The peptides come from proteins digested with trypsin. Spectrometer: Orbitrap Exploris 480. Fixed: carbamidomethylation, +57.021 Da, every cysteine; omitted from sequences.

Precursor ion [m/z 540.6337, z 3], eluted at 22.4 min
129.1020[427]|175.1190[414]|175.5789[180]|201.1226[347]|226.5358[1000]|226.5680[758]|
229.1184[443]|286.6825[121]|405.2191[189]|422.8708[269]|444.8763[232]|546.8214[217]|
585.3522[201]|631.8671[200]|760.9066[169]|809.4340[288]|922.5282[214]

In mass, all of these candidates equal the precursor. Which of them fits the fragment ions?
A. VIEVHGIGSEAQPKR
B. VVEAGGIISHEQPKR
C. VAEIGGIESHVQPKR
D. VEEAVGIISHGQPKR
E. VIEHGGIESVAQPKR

D: VEEAVGIISHGQPKR.

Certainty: 0.99
Interpreted peaks: y1 (175.1190), y5 (585.3522), y7 (809.4340), y7 2+ (405.2191), y8 (922.5282), y10 2+ (546.8214), y12 2+ (631.8671), y14 2+ (760.9066), b2 (229.1184), a2 (201.1226)